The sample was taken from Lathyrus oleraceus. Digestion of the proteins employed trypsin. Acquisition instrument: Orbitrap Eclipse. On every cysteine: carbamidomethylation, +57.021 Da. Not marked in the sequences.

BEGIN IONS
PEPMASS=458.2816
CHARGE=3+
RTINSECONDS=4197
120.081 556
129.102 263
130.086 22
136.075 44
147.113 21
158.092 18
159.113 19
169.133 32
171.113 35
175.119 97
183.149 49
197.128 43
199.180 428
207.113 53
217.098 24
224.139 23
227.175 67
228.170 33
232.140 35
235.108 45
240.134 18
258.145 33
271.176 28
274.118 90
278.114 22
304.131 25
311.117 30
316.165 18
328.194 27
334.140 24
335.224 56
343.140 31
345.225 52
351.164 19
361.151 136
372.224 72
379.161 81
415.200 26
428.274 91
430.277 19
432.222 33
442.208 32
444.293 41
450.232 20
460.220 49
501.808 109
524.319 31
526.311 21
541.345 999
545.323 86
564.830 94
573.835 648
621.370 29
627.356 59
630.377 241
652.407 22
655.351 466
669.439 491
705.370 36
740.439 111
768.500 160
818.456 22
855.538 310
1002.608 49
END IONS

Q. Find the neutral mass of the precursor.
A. Evaluating 3 × (m/z − 1.00728) gives 1371.823 Da.

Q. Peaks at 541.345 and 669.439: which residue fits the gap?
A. The peaks are 128.094 apart, matching lysine (K) with residue mass 128.095.

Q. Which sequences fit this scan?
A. LLGSFSVKPVLGR - 99%

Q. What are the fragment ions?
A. [(541.345, "y5"), (573.835, "y11²⁺"), (120.081, "imm(F)"), (669.439, "y6"), (199.180, "a2"), (855.538, "y8"), (630.377, "y12²⁺"), (501.808, "y9²⁺"), (175.119, "y1"), (564.830, "y11-H2O²⁺"), (428.274, "y8²⁺"), (545.323, "y10²⁺"), (379.161, "int GSFS"), (227.175, "b2"), (335.224, "y6²⁺"), (207.113, "int SF-CO"), (345.225, "y3"), (1002.608, "y9"), (235.108, "int SF"), (197.128, "int PV"), (444.293, "y4"), (171.113, "int LG"), (232.140, "y2"), (228.170, "int VK"), (258.145, "int LGS"), (169.133, "int PV-CO"), (524.319, "y5-NH3"), (621.370, "y12-H2O²⁺"), (271.176, "y5²⁺"), (328.194, "y3-NH3"), (217.098, "int SF-H2O"), (652.407, "y6-NH3"), (158.092, "y1-NH3"), (240.134, "int LGS-H2O")]

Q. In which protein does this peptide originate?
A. Uncharacterized protein (KIW84_060571, A0A9D5A420, Pisum sativum), residues 182 to 194.